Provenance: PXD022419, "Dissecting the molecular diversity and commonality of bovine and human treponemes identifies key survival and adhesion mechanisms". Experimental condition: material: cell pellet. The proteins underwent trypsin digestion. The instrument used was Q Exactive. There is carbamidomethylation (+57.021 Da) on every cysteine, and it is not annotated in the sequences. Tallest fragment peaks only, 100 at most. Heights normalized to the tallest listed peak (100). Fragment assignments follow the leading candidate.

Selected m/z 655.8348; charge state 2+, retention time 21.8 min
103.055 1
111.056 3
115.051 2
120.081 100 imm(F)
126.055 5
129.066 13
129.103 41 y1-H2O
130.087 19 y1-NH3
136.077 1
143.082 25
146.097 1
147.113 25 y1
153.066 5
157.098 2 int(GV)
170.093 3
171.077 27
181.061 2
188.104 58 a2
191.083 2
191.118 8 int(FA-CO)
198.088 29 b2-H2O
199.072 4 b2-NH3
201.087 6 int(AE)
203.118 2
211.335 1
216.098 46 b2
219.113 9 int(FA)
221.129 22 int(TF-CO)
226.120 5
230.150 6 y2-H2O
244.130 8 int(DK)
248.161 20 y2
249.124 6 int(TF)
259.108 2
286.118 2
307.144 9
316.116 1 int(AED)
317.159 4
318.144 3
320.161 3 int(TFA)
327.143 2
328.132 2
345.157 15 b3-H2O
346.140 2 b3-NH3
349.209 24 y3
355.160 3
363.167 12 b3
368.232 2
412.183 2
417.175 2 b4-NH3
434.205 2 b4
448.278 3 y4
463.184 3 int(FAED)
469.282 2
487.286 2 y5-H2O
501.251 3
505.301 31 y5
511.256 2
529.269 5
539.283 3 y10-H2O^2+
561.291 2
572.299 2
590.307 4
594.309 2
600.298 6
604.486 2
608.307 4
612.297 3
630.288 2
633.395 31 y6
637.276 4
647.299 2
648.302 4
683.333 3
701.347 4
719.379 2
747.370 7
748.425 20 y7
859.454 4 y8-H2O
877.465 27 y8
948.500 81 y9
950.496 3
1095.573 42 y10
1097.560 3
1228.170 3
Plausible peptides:
1. NTFAEDKGVTTK	99%
PTMs: none | Elemental formula: C56H91N15O21 | Theoretical neutral mass: 1309.6514 Da | Matched intensity: 78% | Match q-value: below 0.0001 | Measured neutral mass: 1309.655 Da | Residues the ladder does not order: N1-T2